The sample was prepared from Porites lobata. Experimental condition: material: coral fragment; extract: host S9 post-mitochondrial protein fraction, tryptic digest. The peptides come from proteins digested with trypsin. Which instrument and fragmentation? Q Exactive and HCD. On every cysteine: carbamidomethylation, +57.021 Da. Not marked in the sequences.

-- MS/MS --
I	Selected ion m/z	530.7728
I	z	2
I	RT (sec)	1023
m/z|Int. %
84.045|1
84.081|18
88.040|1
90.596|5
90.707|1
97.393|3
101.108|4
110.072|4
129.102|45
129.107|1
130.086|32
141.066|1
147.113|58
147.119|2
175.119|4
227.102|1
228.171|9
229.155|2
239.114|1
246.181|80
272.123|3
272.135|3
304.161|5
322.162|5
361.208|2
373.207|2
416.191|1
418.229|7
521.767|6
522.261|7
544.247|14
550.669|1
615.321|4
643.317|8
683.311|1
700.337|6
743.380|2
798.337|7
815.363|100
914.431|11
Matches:
  RDGSQVGDVK (0.99)
Molecular formula: C42H73N15O17; Theoretical neutral mass: 1059.5309 Da; Precursor mass error: +0.2 ppm; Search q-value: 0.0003; Species: Porites lobata; Order not shown by the fragments: R1-D2, G3-S4
Annotated peaks: 147.113 = y1, 246.181 = y2, 361.208 = y3, 418.229 = y4, 272.135 = b2, 416.191 = b4, 544.247 = b5, 643.317 = b6, 322.162 = b6^2+, 700.337 = b7, 815.363 = b8, 914.431 = b9, 129.102 = y1-H2O, 130.086 = y1-NH3, 228.171 = y2-H2O, 229.155 = y2-NH3, 683.311 = b7-NH3, 798.337 = b8-NH3, 615.321 = a6, 521.767 = parent-H2O^2+, 522.261 = parent-NH3^2+, 272.123 = int(VGD), 84.045 = imm Q-NH3, 84.081 = imm K-NH3, 88.040 = imm D, 101.108 = imm K